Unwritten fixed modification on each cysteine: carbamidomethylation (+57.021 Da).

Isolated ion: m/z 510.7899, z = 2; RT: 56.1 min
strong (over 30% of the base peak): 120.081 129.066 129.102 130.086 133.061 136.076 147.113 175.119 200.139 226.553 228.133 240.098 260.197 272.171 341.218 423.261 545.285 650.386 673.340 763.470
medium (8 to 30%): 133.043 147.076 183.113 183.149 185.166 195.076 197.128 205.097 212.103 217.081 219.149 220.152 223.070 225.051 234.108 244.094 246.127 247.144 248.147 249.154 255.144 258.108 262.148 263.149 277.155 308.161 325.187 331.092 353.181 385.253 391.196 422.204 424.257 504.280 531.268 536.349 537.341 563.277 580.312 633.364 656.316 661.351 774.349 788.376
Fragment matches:
147.113 y1 +K
260.197 y2 +L
423.261 y3 +Y
536.349 y4 +L
650.386 y5 +N
763.470 y6 +I
258.108 b2 +EQ
129.102 y1-H2O
130.086 y1-NH3
633.364 y5-NH3
240.098 b2-H2O
353.181 b3-H2O
580.312 b5-H2O
341.218 internal INL
391.196 internal NLY
504.280 internal INLY
136.076 imm Y
Ranking:
#1 EQINLYLK 99%
Modified residues: none
Elemental formula: C47H77N11O14
Bond coverage: 6 of 7
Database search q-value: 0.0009
Protein's organism: Fervidobacterium pennivorans
Measured neutral mass: 1019.565 Da
Stretches of unproven order: E1-Q2

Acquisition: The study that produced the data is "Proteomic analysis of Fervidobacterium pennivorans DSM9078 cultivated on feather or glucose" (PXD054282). Organism of origin: Fervidobacterium pennivorans DSM 9078. The proteins were cleaved with trypsin. The mass spectrometer was Orbitrap Exploris 480.